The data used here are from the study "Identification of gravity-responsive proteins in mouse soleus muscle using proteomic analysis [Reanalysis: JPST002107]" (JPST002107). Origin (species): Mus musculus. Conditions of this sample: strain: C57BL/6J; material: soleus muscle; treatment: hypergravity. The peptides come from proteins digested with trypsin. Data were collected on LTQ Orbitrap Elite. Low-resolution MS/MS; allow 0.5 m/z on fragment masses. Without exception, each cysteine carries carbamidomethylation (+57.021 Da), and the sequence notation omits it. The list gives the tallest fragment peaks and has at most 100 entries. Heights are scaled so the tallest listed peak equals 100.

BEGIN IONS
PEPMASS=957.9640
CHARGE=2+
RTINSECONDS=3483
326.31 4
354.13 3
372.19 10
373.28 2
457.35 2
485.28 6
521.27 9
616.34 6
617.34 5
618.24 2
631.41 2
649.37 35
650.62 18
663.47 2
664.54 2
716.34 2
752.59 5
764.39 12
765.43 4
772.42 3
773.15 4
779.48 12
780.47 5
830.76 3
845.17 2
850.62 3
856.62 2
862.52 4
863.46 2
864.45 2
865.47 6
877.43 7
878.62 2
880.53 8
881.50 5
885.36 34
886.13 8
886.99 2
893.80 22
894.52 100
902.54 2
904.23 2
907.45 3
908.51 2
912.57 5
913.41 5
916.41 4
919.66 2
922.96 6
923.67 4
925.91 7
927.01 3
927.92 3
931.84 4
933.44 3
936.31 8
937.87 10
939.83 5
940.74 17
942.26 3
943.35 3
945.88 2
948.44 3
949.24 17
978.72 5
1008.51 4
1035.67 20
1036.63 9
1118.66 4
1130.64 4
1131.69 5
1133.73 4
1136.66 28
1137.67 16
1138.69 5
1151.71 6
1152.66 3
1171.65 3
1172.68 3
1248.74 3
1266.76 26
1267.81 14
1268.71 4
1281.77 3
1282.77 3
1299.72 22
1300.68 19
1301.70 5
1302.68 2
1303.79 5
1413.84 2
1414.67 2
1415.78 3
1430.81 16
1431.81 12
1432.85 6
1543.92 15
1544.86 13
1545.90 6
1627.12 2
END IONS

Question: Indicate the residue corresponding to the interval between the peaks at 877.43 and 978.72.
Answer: The spacing comes out at 101.29. That corresponds to threonine (T), residue mass 101.05.

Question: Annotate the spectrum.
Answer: 649.37 y4 | 764.39 y5 | 877.43 y6 | 978.72 y7 | 1035.67 y8 | 1136.66 y9 | 1299.72 y10 | 1430.81 y11 | 1543.92 y12 | 372.19 b4 | 485.28 b5 | 616.34 b6 | 779.48 b7 | 880.53 b8 | 1151.71 b11 | 1266.76 b12 | 631.41 y4-H2O | 1118.66 y9-H2O | 1281.77 y10-H2O | 1282.77 y10-NH3 | 862.52 b8-H2O | 919.66 b9-H2O | 1133.73 b11-H2O | 1248.74 b12-H2O | 457.35 a5 | 885.36 b15++ or y15-H2O++ | 949.24 precursor-H2O++ | 373.28 b4 isotope | 765.43 y5 isotope | 780.47 b7 isotope | 878.62 y6 isotope | 881.50 b8 isotope | 1036.63 y8 isotope | 1137.67 y9 isotope | 1152.66 b11 isotope | 1267.81 b12 isotope | 1300.68 y10 isotope | 1431.81 y11 isotope | 1544.86 y12 isotope

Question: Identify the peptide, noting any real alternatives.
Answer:
  KGADIMYTGTLDCWRK	secure, 99%